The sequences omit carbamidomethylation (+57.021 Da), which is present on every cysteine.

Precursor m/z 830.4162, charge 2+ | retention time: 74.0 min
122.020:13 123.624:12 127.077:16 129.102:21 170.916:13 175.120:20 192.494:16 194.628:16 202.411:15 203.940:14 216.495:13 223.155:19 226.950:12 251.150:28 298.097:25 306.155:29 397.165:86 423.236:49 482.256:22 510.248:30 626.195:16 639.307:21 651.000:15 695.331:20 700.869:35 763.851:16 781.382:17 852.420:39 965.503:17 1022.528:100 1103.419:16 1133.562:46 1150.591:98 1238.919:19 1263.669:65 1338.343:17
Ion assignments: y1 (175.120), HL-CO internal (223.155), HL internal (251.150), CH internal (298.097), b3 (397.165), y3 (423.236), a4 (482.256), b4 (510.248), y5 (639.307), b6 (695.331), y12++ (700.869), y7 (852.420), y8 (965.503), y9 (1022.528), y10-NH3 (1133.562), y10 (1150.591), y11 (1263.669)
Peptide candidates:
1. VCHLQGINVTDFTR (99%)
Modified residues: only the fixed ones | Elemental formula: C71H114N22O22S | Mass error: -1.2 ppm | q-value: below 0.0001

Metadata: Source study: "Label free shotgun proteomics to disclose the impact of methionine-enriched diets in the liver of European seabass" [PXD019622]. The biological material was derived from Dicentrarchus labrax. Recorded for this sample: material: liver; time: 85 days of feeding. The proteins had been digested by trypsin. Data were collected on Q Exactive.